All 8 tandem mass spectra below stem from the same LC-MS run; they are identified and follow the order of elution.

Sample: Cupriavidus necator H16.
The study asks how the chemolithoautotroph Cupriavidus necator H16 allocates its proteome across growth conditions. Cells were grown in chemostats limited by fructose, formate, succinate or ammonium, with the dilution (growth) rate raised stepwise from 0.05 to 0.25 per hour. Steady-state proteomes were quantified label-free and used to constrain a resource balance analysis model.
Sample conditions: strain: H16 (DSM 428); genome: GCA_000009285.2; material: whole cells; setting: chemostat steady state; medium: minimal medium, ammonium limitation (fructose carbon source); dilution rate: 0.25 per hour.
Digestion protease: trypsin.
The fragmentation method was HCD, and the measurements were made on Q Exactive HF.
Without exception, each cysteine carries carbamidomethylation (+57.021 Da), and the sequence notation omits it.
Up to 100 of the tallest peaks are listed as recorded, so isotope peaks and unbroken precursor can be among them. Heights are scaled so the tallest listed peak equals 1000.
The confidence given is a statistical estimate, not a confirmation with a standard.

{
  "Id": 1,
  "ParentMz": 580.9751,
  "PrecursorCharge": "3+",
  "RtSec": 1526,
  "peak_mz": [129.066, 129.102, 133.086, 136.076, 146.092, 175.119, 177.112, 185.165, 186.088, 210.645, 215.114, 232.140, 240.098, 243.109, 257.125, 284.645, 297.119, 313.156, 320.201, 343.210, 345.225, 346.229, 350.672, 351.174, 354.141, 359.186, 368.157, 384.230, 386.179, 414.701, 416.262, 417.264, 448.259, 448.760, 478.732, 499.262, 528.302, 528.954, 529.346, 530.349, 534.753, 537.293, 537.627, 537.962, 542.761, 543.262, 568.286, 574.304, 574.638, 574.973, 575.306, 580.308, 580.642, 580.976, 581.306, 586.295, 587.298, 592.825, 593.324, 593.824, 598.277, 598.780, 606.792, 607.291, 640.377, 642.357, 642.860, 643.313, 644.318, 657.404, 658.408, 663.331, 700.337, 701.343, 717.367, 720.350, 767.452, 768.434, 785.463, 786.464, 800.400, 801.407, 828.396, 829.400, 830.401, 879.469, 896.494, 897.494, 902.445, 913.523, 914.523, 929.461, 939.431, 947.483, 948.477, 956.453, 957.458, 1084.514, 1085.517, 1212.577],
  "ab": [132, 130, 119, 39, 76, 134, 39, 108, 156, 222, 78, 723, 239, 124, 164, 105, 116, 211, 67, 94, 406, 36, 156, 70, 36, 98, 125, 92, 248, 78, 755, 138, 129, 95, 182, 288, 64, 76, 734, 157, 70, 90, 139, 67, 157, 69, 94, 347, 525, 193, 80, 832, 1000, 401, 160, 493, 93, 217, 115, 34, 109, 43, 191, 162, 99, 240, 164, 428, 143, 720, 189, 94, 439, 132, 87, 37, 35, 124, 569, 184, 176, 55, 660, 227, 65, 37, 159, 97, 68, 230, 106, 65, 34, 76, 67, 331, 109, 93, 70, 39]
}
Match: RGGDLSGGQQQQLAIGR [very strong]
Calculated mass: 1739.9027 Da; Share of listed intensity explained: 65%; Bond coverage: 13 of 16; Residues the ladder does not order: R1-D4
Identified fragments: 175.119 [y1], 186.088 [internal GQ], 215.114 [y2-NH3], 232.140 [y2], 243.109 [internal GGQ], 257.125 [internal QQ], 284.645 [b6-H2O 2+], 313.156 [b7-H2O 2+], 345.225 [y3], 346.229 [y3 isotope], 350.672 [b8 2+], 351.174 [b8 2+ isotope], 386.179 [b4], 414.701 [b9 2+], 416.262 [y4], 417.264 [y4 isotope], 478.732 [b10 2+], 499.262 [b5], 529.346 [y5], 530.349 [y5 isotope], 542.761 [b11 2+], 543.262 [b11 2+ isotope], 568.286 [b6-H2O], 580.976 [precursor 3+], 581.306 [precursor 3+ isotope], 586.295 [b6], 587.298 [b6 isotope], 598.277 [b12-NH3 2+], 598.780 [b12-NH3 2+ isotope], 606.792 [b12 2+], 607.291 [b12 2+ isotope], 640.377 [y6-NH3], 643.313 [b7], 644.318 [b7 isotope], 657.404 [y6], 658.408 [y6 isotope], 663.331 [b13 2+], 700.337 [b8], 701.343 [b8 isotope], 768.434 [y7-NH3], 785.463 [y7], 786.464 [y7 isotope], 800.400 [a9], 801.407 [a9 isotope], 828.396 [b9], 829.400 [b9 isotope], 830.401 [b9 2nd isotope], 896.494 [y8-NH3], 897.494 [y8-NH3 isotope], 913.523 [y8], 914.523 [y8 isotope], 939.431 [b10-NH3], 956.453 [b10], 957.458 [b10 isotope], 1084.514 [b11], 1085.517 [b11 isotope], 1212.577 [b12]

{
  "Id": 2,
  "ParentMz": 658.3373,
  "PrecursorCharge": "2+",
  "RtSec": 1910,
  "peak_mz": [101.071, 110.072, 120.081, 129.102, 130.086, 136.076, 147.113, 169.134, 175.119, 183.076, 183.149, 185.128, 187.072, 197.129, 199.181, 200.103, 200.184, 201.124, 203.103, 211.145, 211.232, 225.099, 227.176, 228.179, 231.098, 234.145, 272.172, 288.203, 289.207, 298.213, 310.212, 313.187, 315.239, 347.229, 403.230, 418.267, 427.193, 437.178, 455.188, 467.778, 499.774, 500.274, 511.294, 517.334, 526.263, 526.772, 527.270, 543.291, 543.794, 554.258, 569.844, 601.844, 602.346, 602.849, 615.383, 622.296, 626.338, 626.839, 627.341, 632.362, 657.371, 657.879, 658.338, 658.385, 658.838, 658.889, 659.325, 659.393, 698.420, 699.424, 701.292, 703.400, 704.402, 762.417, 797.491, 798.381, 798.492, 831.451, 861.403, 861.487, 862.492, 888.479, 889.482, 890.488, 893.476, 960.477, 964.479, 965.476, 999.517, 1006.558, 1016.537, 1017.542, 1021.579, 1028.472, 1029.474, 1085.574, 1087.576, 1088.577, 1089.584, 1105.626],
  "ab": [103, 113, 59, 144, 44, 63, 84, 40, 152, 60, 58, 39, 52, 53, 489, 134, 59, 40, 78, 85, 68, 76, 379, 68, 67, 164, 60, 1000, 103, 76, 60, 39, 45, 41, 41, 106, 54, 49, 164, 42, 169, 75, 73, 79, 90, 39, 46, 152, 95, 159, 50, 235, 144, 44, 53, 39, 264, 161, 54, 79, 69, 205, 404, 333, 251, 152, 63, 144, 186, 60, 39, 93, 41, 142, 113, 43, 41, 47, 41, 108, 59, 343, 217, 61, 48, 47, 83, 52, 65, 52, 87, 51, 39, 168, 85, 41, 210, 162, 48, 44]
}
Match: TESHVM[Oxidation]LVDLR [very strong]
Calculated mass: 1314.6602 Da; Share of listed intensity explained: 45%; Bond coverage: 8 of 10; Residues the ladder does not order: T1-E2, L7-V8
Identified fragments: 110.072 [imm. H], 175.119 [y1], 203.103 [a2], 231.098 [b2], 288.203 [y2], 289.207 [y2 isotope], 403.230 [y3], 427.193 [a4], 437.178 [b4-H2O], 455.188 [b4], 467.778 [y8-CH4SO 2+], 499.774 [y8 2+], 500.274 [y8 2+ isotope], 511.294 [y9-CH4SO 2+], 526.263 [a5], 527.270 [a5 isotope], 543.291 [y9 2+], 543.794 [y9 2+ isotope], 554.258 [b5], 615.383 [y5], 626.338 [precursor-CH4SO 2+], 626.839 [precursor-CH4SO 2+ isotope], 627.341 [precursor-CH4SO 2+ 2nd isotope], 658.338 [precursor 2+], 658.838 [precursor 2+ isotope], 698.420 [y6-CH4SO], 699.424 [y6-CH4SO isotope], 701.292 [b6], 762.417 [y6], 797.491 [y7-CH4SO], 798.492 [y7-CH4SO isotope], 861.487 [y7], 862.492 [y7 isotope], 964.479 [b9-CH4SO], 965.476 [b9-CH4SO isotope], 1021.579 [y9-CH4SO], 1028.472 [b9], 1029.474 [b9 isotope], 1085.574 [y9]
Likely co-fragmented peptide: LLAQGQADVAISK/2 at m/z 657.37, with 147.113 [y1], 227.176 [b2], 234.145 [y2], 298.213 [b3], 347.229 [y3], 418.267 [y4], 517.334 [y5], 632.362 [y6], 703.400 [y7], 831.451 [y8], 888.479 [y9], 1016.537 [y10], 1087.576 [y11]

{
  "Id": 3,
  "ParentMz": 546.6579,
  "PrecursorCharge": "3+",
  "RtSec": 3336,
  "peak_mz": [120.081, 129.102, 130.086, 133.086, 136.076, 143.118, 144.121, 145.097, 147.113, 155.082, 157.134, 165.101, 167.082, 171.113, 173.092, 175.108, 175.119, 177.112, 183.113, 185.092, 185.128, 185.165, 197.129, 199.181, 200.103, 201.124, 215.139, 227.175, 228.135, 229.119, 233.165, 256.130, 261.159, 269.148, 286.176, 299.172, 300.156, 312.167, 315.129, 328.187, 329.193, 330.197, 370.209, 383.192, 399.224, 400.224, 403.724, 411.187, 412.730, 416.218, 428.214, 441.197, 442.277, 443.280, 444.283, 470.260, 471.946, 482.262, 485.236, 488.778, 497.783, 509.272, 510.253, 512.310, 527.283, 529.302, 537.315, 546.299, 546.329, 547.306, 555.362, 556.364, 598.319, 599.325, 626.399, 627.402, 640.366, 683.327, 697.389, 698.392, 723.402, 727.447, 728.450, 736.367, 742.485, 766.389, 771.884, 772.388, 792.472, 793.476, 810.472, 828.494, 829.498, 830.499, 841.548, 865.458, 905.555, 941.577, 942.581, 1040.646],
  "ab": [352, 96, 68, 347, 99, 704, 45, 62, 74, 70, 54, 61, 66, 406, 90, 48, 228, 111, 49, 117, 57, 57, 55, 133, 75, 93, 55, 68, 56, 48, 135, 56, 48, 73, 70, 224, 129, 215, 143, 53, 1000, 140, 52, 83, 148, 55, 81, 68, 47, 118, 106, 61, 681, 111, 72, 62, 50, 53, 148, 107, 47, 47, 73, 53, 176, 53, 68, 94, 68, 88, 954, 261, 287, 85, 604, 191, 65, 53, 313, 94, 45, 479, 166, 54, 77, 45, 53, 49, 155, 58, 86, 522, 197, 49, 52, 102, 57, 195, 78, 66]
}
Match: AVQADIVITTALIPGR [very strong]
Calculated mass: 1636.9512 Da; Share of listed intensity explained: 71%; Bond coverage: 13 of 15; Residues the ladder does not order: A1-V2, P14-G15
Identified fragments: 143.118 [a2], 144.121 [a2 isotope], 145.097 [internal TA-CO], 155.082 [internal PG], 157.134 [internal AL-CO], 165.101 [y3 2+], 171.113 [b2], 173.092 [internal TA], 175.119 [y1], 185.128 [internal AL], 197.129 [internal IT-H2O], 199.181 [internal LI-CO], 200.103 [internal QA], 201.124 [internal DI-CO], 215.139 [internal IT], 227.175 [internal LI], 228.135 [internal VQ], 229.119 [internal DI], 286.176 [internal TAL], 299.172 [b3], 300.156 [internal ADI], 312.167 [y3-NH3], 315.129 [internal QAD], 328.187 [internal DIV], 329.193 [y3], 330.197 [y3 isotope], 370.209 [b4], 399.224 [internal ADIV], 400.224 [internal ADIV isotope], 428.214 [internal QADI], 442.277 [y4], 443.280 [y4 isotope], 485.236 [b5], 512.310 [y10-NH3 2+], 555.362 [y5], 556.364 [y5 isotope], 598.319 [b6], 599.325 [b6 isotope], 626.399 [y6], 627.402 [y6 isotope], 697.389 [b7], 698.392 [b7 isotope], 727.447 [y7], 728.450 [y7 isotope], 810.472 [b8], 828.494 [y8], 829.498 [y8 isotope], 830.499 [y8 2nd isotope], 941.577 [y9], 942.581 [y9 isotope], 1040.646 [y10]

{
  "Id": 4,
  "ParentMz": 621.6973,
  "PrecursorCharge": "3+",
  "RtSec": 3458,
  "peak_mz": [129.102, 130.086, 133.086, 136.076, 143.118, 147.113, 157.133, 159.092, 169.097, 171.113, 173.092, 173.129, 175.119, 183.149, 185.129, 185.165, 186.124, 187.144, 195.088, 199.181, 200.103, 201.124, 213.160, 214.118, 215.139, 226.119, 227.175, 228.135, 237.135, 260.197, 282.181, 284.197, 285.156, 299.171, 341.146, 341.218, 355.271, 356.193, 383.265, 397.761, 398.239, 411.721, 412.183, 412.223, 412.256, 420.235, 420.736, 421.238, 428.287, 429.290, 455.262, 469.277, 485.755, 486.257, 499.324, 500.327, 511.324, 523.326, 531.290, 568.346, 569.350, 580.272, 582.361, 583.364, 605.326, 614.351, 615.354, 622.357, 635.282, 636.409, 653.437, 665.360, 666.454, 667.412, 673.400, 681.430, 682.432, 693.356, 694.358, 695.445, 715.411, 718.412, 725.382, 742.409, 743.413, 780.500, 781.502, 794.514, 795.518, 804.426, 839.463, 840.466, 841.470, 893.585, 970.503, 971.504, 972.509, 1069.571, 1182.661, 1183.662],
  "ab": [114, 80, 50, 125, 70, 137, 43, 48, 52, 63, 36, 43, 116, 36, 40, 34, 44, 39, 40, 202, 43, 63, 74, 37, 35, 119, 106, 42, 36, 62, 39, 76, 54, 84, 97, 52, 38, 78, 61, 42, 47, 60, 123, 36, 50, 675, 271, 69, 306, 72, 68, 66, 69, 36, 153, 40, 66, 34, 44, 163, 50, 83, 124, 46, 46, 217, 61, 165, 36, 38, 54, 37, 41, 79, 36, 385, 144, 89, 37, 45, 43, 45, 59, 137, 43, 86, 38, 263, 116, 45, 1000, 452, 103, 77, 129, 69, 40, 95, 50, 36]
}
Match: LLGVQAVIVMPQDAPAIK [very strong]
Calculated mass: 1862.0699 Da; Share of listed intensity explained: 78%; Bond coverage: 15 of 17; Residues the ladder does not order: P15-A16
Identified fragments: 129.102 [y1-H2O], 130.086 [y1-NH3], 143.118 [internal LG-CO], 147.113 [y1], 157.133 [internal AI-CO], 169.097 [internal AP], 171.113 [internal LG], 185.129 [internal AI], 185.165 [internal VI-CO], 199.181 [a2], 200.103 [internal QA], 213.160 [internal VI], 226.119 [internal PQ], 227.175 [b2], 228.135 [internal VQ], 260.197 [y2], 282.181 [internal PAI], 284.197 [b3], 285.156 [internal GVQ], 299.171 [internal VQA], 341.146 [internal PQD], 355.271 [a4], 356.193 [internal GVQA], 383.265 [b4], 398.239 [internal LGVQ], 411.721 [y8-NH3 2+], 412.183 [internal PQDA], 412.223 [y8-NH3 2+ isotope], 412.256 [internal QAVI], 420.235 [y8 2+], 420.736 [y8 2+ isotope], 421.238 [y8 2+ 2nd isotope], 428.287 [y4], 429.290 [y4 isotope], 485.755 [y9 2+], 486.257 [y9 2+ isotope], 499.324 [y5], 500.327 [y5 isotope], 511.324 [b5], 580.272 [internal PQDAPA], 582.361 [b6], 583.364 [b6 isotope], 614.351 [y6], 615.354 [y6 isotope], 653.437 [a7], 681.430 [b7], 682.432 [b7 isotope], 725.382 [y7-NH3], 742.409 [y7], 743.413 [y7 isotope], 794.514 [b8], 795.518 [b8 isotope], 839.463 [y8], 840.466 [y8 isotope], 841.470 [y8 2nd isotope], 893.585 [b9], 970.503 [y9], 971.504 [y9 isotope], 972.509 [y9 2nd isotope], 1069.571 [y10], 1182.661 [y11], 1183.662 [y11 isotope]

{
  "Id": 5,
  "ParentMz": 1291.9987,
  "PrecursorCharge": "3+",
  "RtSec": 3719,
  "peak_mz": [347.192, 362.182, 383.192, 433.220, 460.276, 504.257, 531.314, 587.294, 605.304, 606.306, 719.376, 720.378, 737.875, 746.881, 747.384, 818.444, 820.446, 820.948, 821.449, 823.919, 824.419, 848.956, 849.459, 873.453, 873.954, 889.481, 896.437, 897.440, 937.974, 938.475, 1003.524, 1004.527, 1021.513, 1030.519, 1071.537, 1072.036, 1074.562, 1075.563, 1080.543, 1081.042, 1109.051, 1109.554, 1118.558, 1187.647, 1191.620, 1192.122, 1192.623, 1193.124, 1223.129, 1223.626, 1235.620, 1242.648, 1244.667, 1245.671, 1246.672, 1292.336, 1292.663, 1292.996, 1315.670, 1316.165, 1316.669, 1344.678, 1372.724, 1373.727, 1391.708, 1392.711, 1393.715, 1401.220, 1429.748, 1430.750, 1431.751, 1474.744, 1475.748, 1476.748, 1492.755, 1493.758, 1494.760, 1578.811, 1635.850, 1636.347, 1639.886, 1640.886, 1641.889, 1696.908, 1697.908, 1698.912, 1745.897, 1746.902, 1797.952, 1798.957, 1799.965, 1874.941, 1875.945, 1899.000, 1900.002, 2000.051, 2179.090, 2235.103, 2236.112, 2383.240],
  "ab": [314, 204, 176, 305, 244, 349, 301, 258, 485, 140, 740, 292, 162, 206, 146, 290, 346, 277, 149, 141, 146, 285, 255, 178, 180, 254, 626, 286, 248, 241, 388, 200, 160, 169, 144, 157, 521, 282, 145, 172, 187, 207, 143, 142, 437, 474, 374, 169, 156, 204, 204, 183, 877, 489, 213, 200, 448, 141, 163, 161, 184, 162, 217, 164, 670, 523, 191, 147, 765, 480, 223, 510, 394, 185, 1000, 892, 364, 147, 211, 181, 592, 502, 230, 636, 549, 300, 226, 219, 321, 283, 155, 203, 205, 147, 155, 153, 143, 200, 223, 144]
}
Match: [Gln->pyro-Glu]-QLHAATPGHPELGVTPGVETTTGPLGQGLANAVGMALAEK [very strong]
Calculated mass: 3872.9731 Da; Share of listed intensity explained: 90%; Bond coverage: 27 of 39; Residues the ladder does not order: Q1-H3, P7-H9, P10-L12, G13-V14, P16-G17, P24-L25, G34-M35, A38-K40
Identified fragments: 347.192 [y3], 362.182 [b3], 383.192 [internal PGVE], 433.220 [b4], 460.276 [y4], 504.257 [b5], 531.314 [y5], 587.294 [b6-H2O], 605.304 [b6], 606.306 [b6 isotope], 719.376 [y7], 720.378 [y7 isotope], 737.875 [b15-H2O 2+], 746.881 [b15 2+], 747.384 [b15 2+ isotope], 818.444 [y8], 820.446 [y17 2+], 820.948 [y17 2+ isotope], 821.449 [y17 2+ 2nd isotope], 823.919 [b17 2+], 824.419 [b17 2+ isotope], 848.956 [y18 2+], 849.459 [y18 2+ isotope], 873.453 [b18 2+], 873.954 [b18 2+ isotope], 889.481 [y9], 896.437 [b9], 897.440 [b9 isotope], 937.974 [b19 2+], 938.475 [b19 2+ isotope], 1003.524 [y10], 1004.527 [y10 isotope], 1074.562 [y11], 1075.563 [y11 isotope], 1080.543 [b22-H2O 2+], 1081.042 [b22-H2O 2+ isotope], 1109.051 [b23-H2O 2+], 1109.554 [b23-H2O 2+ isotope], 1187.647 [y12], 1191.620 [y25 2+], 1192.122 [y25 2+ isotope], 1192.623 [y25 2+ 2nd isotope], 1193.124 [y25 2+ 3rd isotope], 1223.129 [b25 2+], 1223.626 [b25 2+ isotope], 1235.620 [b12], 1244.667 [y13], 1245.671 [y13 isotope], 1246.672 [y13 2nd isotope], 1315.670 [b27 2+], 1316.165 [b27 2+ isotope], 1316.669 [b27 2+ 2nd isotope], 1372.724 [y14], 1373.727 [y14 isotope], 1391.708 [b14], 1392.711 [b14 isotope], 1393.715 [b14 2nd isotope], 1429.748 [y15], 1430.750 [y15 isotope], 1431.751 [y15 2nd isotope], 1474.744 [b15-H2O], 1475.748 [b15-H2O isotope], 1476.748 [b15-H2O 2nd isotope], 1492.755 [b15], 1493.758 [b15 isotope], 1494.760 [b15 2nd isotope], 1639.886 [y17], 1640.886 [y17 isotope], 1641.889 [y17 2nd isotope], 1696.908 [y18], 1697.908 [y18 isotope], 1698.912 [y18 2nd isotope], 1745.897 [b18], 1746.902 [b18 isotope], 1797.952 [y19], 1798.957 [y19 isotope], 1799.965 [y19 2nd isotope], 1874.941 [b19], 1875.945 [b19 isotope], 1899.000 [y20], 1900.002 [y20 isotope], 2000.051 [y21], 2235.103 [b23], 2236.112 [b23 isotope]

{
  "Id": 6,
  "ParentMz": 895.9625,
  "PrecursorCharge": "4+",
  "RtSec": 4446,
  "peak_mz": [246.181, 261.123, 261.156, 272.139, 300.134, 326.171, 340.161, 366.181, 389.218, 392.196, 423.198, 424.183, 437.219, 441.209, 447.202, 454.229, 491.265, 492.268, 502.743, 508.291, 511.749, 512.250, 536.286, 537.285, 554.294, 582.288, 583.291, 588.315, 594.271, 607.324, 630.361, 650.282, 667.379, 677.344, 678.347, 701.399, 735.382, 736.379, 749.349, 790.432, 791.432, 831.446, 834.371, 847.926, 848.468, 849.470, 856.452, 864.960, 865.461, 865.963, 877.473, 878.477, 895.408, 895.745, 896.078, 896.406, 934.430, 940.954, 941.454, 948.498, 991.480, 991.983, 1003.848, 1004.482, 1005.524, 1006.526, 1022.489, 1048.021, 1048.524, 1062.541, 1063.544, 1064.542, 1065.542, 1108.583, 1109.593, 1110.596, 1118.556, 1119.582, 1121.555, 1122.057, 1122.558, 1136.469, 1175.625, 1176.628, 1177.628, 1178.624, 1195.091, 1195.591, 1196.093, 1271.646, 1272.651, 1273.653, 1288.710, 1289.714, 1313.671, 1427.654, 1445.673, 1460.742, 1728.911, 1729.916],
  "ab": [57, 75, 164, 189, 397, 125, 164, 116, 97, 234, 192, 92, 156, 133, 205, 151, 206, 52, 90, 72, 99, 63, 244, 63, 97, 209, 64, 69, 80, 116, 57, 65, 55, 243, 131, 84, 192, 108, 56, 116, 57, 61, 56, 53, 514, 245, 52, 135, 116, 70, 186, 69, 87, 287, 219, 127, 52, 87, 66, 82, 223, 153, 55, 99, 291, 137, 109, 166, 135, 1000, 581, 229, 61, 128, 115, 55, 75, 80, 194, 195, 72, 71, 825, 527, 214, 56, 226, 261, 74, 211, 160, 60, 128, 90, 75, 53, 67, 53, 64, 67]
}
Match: FAFAVAQLPYYPEVQGAPQNTIIGGASLWVMGGK [very strong]
Calculated mass: 3579.8224 Da; Share of listed intensity explained: 65%; Bond coverage: 19 of 33; Residues the ladder does not order: F1-F3, P9-Y10, P12-A17, P18-T21, A26-S27, G32-K34
Identified fragments: 261.123 [internal PY], 261.156 [y3], 326.171 [internal PEV], 340.161 [internal PQN], 366.181 [b3], 389.218 [internal AFAV], 392.196 [y4], 437.219 [b4], 441.209 [internal PQNT], 454.229 [internal PEVQ], 491.265 [y5], 492.268 [y5 isotope], 508.291 [a5], 536.286 [b5], 537.285 [b5 isotope], 554.294 [internal PQNTI], 582.288 [internal PEVQGA], 583.291 [internal PEVQGA isotope], 588.315 [y12 2+], 607.324 [b6], 650.282 [internal PYYPE], 667.379 [internal PQNTII], 677.344 [y6], 678.347 [y6 isotope], 735.382 [b7], 736.379 [b7 isotope], 749.349 [internal PYYPEV], 790.432 [y7], 791.432 [y7 isotope], 831.446 [b8-NH3], 848.468 [b8], 849.470 [b8 isotope], 856.452 [y17-NH3 2+], 864.960 [y17 2+], 865.461 [y17 2+ isotope], 865.963 [y17 2+ 2nd isotope], 948.498 [y9], 1005.524 [y10], 1006.526 [y10 isotope], 1062.541 [y11], 1063.544 [y11 isotope], 1064.542 [y11 2nd isotope], 1065.542 [y11 3rd isotope], 1108.583 [b10], 1109.593 [b10 isotope], 1110.596 [b10 2nd isotope], 1175.625 [y12], 1176.628 [y12 isotope], 1177.628 [y12 2nd isotope], 1178.624 [y12 3rd isotope], 1271.646 [b11], 1272.651 [b11 isotope], 1273.653 [b11 2nd isotope], 1288.710 [y13], 1289.714 [y13 isotope], 1728.911 [y17], 1729.916 [y17 isotope]

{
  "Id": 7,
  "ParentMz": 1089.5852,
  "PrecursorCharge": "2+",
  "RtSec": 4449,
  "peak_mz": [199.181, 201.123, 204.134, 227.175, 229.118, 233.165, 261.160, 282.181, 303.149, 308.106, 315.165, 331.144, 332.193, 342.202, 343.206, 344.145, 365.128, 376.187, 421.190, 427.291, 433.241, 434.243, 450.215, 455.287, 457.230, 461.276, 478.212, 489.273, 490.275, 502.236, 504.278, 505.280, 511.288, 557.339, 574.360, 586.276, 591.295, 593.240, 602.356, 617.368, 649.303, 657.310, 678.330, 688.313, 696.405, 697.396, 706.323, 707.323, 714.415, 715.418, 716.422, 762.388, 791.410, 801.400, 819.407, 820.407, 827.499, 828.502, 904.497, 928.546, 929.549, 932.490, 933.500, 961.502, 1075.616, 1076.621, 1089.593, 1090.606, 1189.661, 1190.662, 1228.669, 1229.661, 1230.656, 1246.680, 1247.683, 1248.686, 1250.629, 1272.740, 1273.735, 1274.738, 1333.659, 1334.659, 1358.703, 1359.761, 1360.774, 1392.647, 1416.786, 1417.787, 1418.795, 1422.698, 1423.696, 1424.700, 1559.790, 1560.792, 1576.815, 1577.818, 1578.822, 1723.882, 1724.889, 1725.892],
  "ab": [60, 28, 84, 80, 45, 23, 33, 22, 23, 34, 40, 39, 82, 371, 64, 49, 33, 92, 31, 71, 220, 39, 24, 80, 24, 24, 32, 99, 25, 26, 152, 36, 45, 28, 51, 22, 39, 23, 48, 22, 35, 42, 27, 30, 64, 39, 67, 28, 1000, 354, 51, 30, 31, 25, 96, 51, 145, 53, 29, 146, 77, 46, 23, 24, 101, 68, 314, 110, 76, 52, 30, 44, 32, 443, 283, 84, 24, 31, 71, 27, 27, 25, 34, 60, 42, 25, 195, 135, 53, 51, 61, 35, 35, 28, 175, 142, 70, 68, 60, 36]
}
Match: LLDLFCGIGNFTLPLATQGK [very strong]
Calculated mass: 2177.1555 Da; Share of listed intensity explained: 87%; Bond coverage: 16 of 19; Residues the ladder does not order: P14-L15, G19-K20
Identified fragments: 199.181 [a2], 201.123 [internal LD-CO], 204.134 [y2], 227.175 [b2], 229.118 [internal LD], 233.165 [internal LF-CO], 261.160 [internal LF], 282.181 [internal PLA], 308.106 [internal FC], 315.165 [y3-NH3], 331.144 [internal CGI], 332.193 [y3], 342.202 [b3], 343.206 [b3 isotope], 365.128 [internal FCG], 376.187 [internal DLF], 421.190 [internal LFC], 427.291 [a4], 433.241 [y4], 434.243 [y4 isotope], 455.287 [b4], 478.212 [internal LFCG], 489.273 [internal LDLF], 490.275 [internal LDLF isotope], 504.278 [y5], 505.280 [y5 isotope], 511.288 [internal PLATQ], 574.360 [a5], 602.356 [b5], 696.405 [y7-H2O], 714.415 [y7], 715.418 [y7 isotope], 716.422 [y7 2nd isotope], 762.388 [b6], 791.410 [a7], 801.400 [b7-H2O], 819.407 [b7], 820.407 [b7 isotope], 827.499 [y8], 828.502 [y8 isotope], 904.497 [a8], 928.546 [y9], 929.549 [y9 isotope], 932.490 [b8], 933.500 [b8 isotope], 1075.616 [y10], 1076.621 [y10 isotope], 1089.593 [precursor 2+], 1189.661 [y11], 1190.662 [y11 isotope], 1228.669 [y12-H2O], 1229.661 [y12-NH3], 1230.656 [y12-NH3 isotope], 1246.680 [y12], 1247.683 [y12 isotope], 1248.686 [y12 2nd isotope], 1250.629 [b11], 1333.659 [b12-H2O], 1334.659 [b12-H2O isotope], 1359.761 [y13], 1360.774 [y13 isotope], 1416.786 [y14], 1417.787 [y14 isotope], 1418.795 [y14 2nd isotope], 1559.790 [y15-NH3], 1560.792 [y15-NH3 isotope], 1576.815 [y15], 1577.818 [y15 isotope], 1578.822 [y15 2nd isotope], 1723.882 [y16], 1724.889 [y16 isotope], 1725.892 [y16 2nd isotope]

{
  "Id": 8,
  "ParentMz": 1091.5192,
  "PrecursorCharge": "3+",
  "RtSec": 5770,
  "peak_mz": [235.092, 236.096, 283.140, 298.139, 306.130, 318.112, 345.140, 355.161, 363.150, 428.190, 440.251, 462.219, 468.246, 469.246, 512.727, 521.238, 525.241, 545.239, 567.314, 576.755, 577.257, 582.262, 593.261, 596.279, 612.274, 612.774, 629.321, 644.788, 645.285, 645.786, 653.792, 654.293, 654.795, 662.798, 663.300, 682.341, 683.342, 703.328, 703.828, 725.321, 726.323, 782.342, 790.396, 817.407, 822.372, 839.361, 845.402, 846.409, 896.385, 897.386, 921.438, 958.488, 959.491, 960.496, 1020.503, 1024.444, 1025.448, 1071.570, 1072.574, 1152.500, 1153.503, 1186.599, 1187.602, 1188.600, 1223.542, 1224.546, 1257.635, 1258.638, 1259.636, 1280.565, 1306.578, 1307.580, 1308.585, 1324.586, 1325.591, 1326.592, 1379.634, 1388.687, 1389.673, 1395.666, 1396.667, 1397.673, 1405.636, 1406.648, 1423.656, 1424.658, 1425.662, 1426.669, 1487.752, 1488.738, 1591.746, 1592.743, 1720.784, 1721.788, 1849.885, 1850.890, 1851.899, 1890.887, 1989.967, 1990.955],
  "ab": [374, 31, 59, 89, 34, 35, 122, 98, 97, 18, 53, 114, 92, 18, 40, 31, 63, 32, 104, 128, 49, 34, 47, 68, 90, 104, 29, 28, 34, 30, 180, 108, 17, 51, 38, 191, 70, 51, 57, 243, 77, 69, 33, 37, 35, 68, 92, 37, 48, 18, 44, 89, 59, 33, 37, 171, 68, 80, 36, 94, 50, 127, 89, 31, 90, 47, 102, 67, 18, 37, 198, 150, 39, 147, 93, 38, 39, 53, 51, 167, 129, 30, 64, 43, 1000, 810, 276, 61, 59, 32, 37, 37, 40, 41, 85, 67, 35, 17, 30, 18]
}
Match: [Gln->pyro-Glu]-QREQAEGGGQQATVPAEGLVDYLIDAMVGASE [very strong]
Calculated mass: 3271.5303 Da; Share of listed intensity explained: 78%; Bond coverage: 20 of 31; Residues the ladder does not order: Q1-Q4, P15-A16, G18-L19, D21-A26, S31-E32
Identified fragments: 235.092 [y2], 236.096 [y2 isotope], 298.139 [internal PAE], 306.130 [y3], 318.112 [internal DAM], 345.140 [y4-H2O], 355.161 [internal PAEG], 363.150 [y4], 462.219 [y5], 468.246 [internal PAEGL], 469.246 [internal PAEGL isotope], 512.727 [b10 2+], 525.241 [b4], 567.314 [internal PAEGLV], 576.755 [b11 2+], 577.257 [b11 2+ isotope], 593.261 [y6], 596.279 [b5], 612.274 [b12 2+], 612.774 [b12 2+ isotope], 653.792 [b13-H2O 2+], 654.293 [b13-H2O 2+ isotope], 654.795 [b13-H2O 2+ 2nd isotope], 662.798 [b13 2+], 663.300 [b13 2+ isotope], 703.328 [b14-H2O 2+], 703.828 [b14-H2O 2+ isotope], 725.321 [b6], 726.323 [b6 isotope], 782.342 [b7], 839.361 [b8], 896.385 [b9], 897.386 [b9 isotope], 1024.444 [b10], 1025.448 [b10 isotope], 1152.500 [b11], 1153.503 [b11 isotope], 1223.542 [b12], 1224.546 [b12 isotope], 1306.578 [b13-H2O], 1307.580 [b13-H2O isotope], 1308.585 [b13-H2O 2nd isotope], 1324.586 [b13], 1325.591 [b13 isotope], 1326.592 [b13 2nd isotope], 1395.666 [a14], 1396.667 [a14 isotope], 1397.673 [a14 2nd isotope], 1405.636 [b14-H2O], 1406.648 [b14-H2O isotope], 1423.656 [b14], 1424.658 [b14 isotope], 1425.662 [b14 2nd isotope], 1426.669 [b14 3rd isotope], 1591.746 [b16], 1592.743 [b16 isotope], 1720.784 [b17], 1721.788 [b17 isotope], 1849.885 [y18], 1850.890 [y18 isotope], 1851.899 [y18 2nd isotope], 1890.887 [b19], 1989.967 [b20], 1990.955 [b20 isotope]